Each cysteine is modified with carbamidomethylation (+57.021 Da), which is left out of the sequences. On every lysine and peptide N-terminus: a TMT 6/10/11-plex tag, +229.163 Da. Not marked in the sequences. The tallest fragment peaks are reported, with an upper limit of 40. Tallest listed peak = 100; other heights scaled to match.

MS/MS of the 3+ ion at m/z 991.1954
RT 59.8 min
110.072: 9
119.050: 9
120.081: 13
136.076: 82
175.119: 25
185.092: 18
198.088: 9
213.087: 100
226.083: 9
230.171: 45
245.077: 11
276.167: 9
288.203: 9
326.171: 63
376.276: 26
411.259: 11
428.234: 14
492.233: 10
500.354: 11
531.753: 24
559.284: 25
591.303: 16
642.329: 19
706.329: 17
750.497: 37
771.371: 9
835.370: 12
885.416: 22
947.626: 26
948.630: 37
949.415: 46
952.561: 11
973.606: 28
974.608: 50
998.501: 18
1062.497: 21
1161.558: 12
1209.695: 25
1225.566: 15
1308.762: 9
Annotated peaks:
  175.12 y1 +R
  288.20 y2 +L
  500.35 y4 +VL
  750.50 y6 +HI
  952.56 y8 +SD
  1209.70 y11 +GSL
  1308.76 y12 +V
  492.23 b2 +M(ox)D
  591.30 b3 +V
  706.33 b4 +D
  835.37 b5 +E
  949.42 b6 +N
  1062.50 b7 +L
  1225.57 b8 +Y
  428.23 b2-CH4SO
  642.33 b4-CH4SO
  771.37 b5-CH4SO
  885.42 b6-CH4SO
  998.50 b7-CH4SO
  1161.56 b8-CH4SO
  326.17 int PDL
  110.07 imm(H)
  136.08 imm(Y)
  230.17 cleaved tag
Proposed peptide: M(ox)DVDENLYPDLLVGSLSDHIVLLR - 99%
Modifications: oxidation on M1; Calculated monoisotopic mass: 2970.5575 Da; Precursor mass error: +2.3 ppm; Intensity explained: 58%; Cleavages seen: 14 of 23; Observed mass: 2970.564 Da

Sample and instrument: Biological source: Mus musculus. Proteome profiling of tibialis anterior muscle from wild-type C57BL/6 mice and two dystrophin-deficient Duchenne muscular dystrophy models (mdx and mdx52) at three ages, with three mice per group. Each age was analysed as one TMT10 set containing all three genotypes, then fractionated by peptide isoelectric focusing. Sample conditions: strain: C57BL/6 background; material: tibialis anterior muscle; health: mixed: healthy and Duchenne muscular dystrophy models; multiplexed genotypes: wild type, mdx, mdx52 (3 mice each); fraction: IEF fraction 14. Cleaved with trypsin. Instrument: Q Exactive (fragmentation by HCD).